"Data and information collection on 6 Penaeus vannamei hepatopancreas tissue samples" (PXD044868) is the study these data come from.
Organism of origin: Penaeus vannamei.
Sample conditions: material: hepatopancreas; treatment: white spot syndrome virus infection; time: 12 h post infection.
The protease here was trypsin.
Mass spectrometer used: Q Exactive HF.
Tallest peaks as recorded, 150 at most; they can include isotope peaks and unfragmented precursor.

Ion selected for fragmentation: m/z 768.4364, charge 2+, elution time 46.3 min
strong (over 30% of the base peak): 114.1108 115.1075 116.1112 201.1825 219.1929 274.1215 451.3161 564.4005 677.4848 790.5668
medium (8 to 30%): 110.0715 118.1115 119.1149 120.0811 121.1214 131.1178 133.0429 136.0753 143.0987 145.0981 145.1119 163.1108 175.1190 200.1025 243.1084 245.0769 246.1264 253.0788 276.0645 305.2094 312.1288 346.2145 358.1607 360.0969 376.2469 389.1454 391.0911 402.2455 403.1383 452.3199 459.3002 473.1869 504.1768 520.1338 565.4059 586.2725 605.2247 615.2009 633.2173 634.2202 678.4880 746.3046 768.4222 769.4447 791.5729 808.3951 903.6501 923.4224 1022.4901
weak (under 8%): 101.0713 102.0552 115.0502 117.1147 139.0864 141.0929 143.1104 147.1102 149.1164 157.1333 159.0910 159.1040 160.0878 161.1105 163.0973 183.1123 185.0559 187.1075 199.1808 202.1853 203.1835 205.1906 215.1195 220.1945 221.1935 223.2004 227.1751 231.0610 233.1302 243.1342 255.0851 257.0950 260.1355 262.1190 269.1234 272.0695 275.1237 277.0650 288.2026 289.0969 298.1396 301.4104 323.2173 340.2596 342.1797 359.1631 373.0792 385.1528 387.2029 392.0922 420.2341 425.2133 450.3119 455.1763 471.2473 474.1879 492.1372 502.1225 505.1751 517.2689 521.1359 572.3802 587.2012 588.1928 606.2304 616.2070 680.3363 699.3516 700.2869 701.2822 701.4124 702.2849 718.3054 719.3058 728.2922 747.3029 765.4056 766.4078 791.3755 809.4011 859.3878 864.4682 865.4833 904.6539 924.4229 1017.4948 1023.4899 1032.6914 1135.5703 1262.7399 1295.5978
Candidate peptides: {"IC[Carbamidomethyl]DDELILIK[iTRAQ8plex]": "99%"}
Modifications: carbamidomethylation on C2 and an iTRAQ 8-plex tag on K10; Molecular formula: C61[13C]7H118N15[15N]O21S; Theoretical neutral mass: 1534.8583 Da; Bond coverage: 8 of 9; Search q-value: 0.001; Protein match: T-complex protein 1 subunit alpha (C7M84_025548, A0A3R7SYF7); Residues: 358-367; Protein's organism: Penaeus vannamei; Stretches of unproven order: I1-C2
Annotated peaks:
m/z 102.0552: imm. E
m/z 114.1108: tag reporter
m/z 115.1075: tag reporter
m/z 116.1112: tag reporter
m/z 117.1147: tag reporter
m/z 118.1115: tag reporter
m/z 119.1149: tag reporter
m/z 121.1214: tag reporter
m/z 133.0429: imm. C(cam)
m/z 246.1264: a2
m/z 274.1215: b2
m/z 275.1237: b2 13C
m/z 305.2094: whole tag
m/z 340.2596: int(LIL)
m/z 358.1607: int(DEL)
m/z 359.1631: int(DEL) 13C
m/z 389.1454: b3
m/z 391.0911: int(C[Carbamidomethyl]DD)
m/z 392.0922: int(C[Carbamidomethyl]DD) 13C
m/z 451.3161: y1
m/z 452.3199: y1 13C
m/z 471.2473: int(DELI)
m/z 473.1869: int(DDEL)
m/z 474.1879: int(DDEL) 13C
m/z 504.1768: b4
m/z 520.1338: int(C[Carbamidomethyl]DDE)
m/z 521.1359: int(C[Carbamidomethyl]DDE) 13C
m/z 564.4005: y2
m/z 565.4059: y2 13C
m/z 605.2247: a5
m/z 606.2304: a5 13C
m/z 615.2009: b5-H2O
m/z 616.2070: b5-H2O 13C
m/z 633.2173: b5
m/z 634.2202: b5 13C
m/z 677.4848: y3
m/z 678.4880: y3 13C
m/z 718.3054: a6
m/z 719.3058: a6 13C
m/z 728.2922: b6-H2O
m/z 746.3046: b6
m/z 747.3029: b6 13C
m/z 790.5668: y4
m/z 791.5729: y4 13C
m/z 859.3878: b7
m/z 903.6501: y5
m/z 904.6539: y5 13C
m/z 1032.6914: y6
m/z 1262.7399: y8